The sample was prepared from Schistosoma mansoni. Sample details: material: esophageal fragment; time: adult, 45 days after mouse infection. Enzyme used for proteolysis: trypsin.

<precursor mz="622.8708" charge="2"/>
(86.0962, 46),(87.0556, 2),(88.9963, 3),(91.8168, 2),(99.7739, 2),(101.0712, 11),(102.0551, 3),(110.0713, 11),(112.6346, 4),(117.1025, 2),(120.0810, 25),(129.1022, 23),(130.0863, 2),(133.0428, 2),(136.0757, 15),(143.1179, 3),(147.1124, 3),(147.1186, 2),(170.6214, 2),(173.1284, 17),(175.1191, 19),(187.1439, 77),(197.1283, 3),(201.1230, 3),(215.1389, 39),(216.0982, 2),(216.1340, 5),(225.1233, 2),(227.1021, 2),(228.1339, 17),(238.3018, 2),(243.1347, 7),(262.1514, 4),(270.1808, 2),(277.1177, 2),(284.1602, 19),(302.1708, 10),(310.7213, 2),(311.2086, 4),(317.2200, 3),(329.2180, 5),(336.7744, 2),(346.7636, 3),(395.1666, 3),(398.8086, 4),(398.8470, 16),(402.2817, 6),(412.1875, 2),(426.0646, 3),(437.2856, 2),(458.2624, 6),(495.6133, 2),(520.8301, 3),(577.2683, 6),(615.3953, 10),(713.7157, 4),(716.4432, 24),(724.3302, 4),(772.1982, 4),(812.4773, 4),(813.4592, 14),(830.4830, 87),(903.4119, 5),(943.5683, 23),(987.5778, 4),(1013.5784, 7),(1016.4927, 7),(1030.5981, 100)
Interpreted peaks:
86.0962	Imm-L/I
87.0556	Imm-N
173.1284	internal LS-28
175.1191	y1
187.1439	a2
197.1283	b2-18
201.1230	internal LS
215.1389	b2
216.0982	internal NT
228.1339	internal IN
284.1602	b3-18
302.1708	b3
402.2817	y3
615.3953	y5
716.4432	y6
812.4773	y7-18
813.4592	y7-17
830.4830	y7
943.5683	y8
1013.5784	y9-17
1030.5981	y9
Peptide candidates:
1. TLSINTNVVKR: firm
Elemental formula: C53H97N17O17
Theoretical neutral mass: 1243.7248 Da
Precursor mass error: +1.8 ppm
Share of listed intensity explained: 69%
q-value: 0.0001
From protein: Tubulin-specific chaperone A (A0A3Q0KCZ4)
Protein positions: 8-18
Species: Schistosoma mansoni
Measured neutral mass: 1243.727 Da
Order not shown by the fragments: T1-L2, N7-V8, V9-K10